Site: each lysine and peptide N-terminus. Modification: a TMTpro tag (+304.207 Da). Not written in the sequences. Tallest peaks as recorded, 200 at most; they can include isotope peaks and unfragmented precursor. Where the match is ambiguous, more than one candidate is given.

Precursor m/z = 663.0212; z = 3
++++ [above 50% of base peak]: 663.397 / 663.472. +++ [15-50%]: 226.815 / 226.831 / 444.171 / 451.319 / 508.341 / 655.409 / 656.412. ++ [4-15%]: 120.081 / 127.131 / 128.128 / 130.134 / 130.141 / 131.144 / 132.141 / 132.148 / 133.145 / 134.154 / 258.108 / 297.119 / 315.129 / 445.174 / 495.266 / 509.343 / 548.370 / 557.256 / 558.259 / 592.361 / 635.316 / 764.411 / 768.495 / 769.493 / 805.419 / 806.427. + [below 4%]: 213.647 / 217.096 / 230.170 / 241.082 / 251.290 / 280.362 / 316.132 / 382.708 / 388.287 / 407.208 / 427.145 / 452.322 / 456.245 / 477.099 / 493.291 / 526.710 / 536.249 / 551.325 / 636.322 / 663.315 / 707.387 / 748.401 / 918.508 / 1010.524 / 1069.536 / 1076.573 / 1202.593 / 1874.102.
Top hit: TSVN[Deamidated]GFSALGLVEMTR
Conf.: almost certain
Mods: deamidation on N4
Formula: C80[13C]7H144N20[15N]2O28S
Calculated mass: 1986.0417 Da
Matched intensity: 20%
Bonds covered: 11 of 15
Residues the ladder does not order: T1-S2, S7-A8, M14-R16
Identified fragments: 120.081 (imm. F); 127.131 (reporter ion); 128.128 (reporter ion); 130.134 (reporter ion); 130.141 (reporter ion); 131.144 (reporter ion); 132.141 (reporter ion); 132.148 (reporter ion); 133.145 (reporter ion); 134.154 (reporter ion); 407.208 (y3); 493.291 (b2); 536.249 (y4); 592.361 (b3); 635.316 (y5); 636.322 (y5 isotope); 707.387 (b4); 748.401 (y6); 764.411 (b5); 805.419 (y7); 806.427 (y7 isotope); 918.508 (y8); 1069.536 (b8); 1076.573 (y10)

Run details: The sample was digested using trypsin. The experiment used Orbitrap Fusion Lumos as its mass spectrometer.